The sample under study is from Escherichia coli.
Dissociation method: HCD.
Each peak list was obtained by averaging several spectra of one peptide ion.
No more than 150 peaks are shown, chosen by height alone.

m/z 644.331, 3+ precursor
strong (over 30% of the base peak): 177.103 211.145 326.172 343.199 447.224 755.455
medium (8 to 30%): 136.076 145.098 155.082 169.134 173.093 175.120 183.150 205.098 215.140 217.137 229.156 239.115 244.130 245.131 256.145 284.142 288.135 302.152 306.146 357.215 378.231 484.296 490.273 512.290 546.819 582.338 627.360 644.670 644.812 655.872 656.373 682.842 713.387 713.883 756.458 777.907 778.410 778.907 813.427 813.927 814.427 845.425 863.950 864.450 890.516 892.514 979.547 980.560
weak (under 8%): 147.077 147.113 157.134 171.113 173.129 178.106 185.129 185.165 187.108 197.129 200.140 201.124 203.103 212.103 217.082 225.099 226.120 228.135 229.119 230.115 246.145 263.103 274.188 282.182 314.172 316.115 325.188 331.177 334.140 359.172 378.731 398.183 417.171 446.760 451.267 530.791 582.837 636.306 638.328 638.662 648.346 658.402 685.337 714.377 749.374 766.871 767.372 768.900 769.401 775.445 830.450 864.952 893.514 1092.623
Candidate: GFTAEDFALSHPGGALGRK
Estimated probability: 0.99
Runners-up: -
Matched intensity: 53%
Source protein: Arabinose 5-phosphate isomerase KdsD (kdsD, P45395)
Residues: 183-201
Organism: Escherichia coli
Ion assignments:
147.113  y1
658.402  y7
755.455  y8
378.231  y8^2+
892.514  y9
446.760  y9^2+
979.547  y10
490.273  y10^2+
1092.623  y11
546.819  y11^2+
582.338  y12^2+
655.872  y13^2+
713.387  y14^2+
777.907  y15^2+
813.427  y16^2+
863.950  y17^2+
205.098  b2
306.146  b3
768.900  y15-18^2+
288.135  b3-18
359.172  b4-18
177.103  a2
638.328  precursor-18^3+
145.098  internal TA-28
155.082  internal PG
157.134  internal AL-28
171.113  internal LG
173.093  internal TA
173.129  internal LS-28
185.129  internal AL
201.124  internal LS
212.103  internal PGG
225.099  internal SH
263.103  internal DF
316.115  internal AED
334.140  internal DFA
447.224  internal DFAL
178.106  a2 isotope
378.731  y8^2+ isotope
582.837  y12^2+ isotope
638.662  precursor-18^3+ isotope
656.373  y13^2+ isotope
713.883  y14^2+ isotope
714.377  y14^2+ 2nd isotope
756.458  y8 isotope
769.401  y15-18^2+ isotope
778.410  y15^2+ isotope
778.907  y15^2+ 2nd isotope
813.927  y16^2+ isotope
814.427  y16^2+ 2nd isotope
864.450  y17^2+ isotope
864.952  y17^2+ 2nd isotope
893.514  y9 isotope
980.560  y10 isotope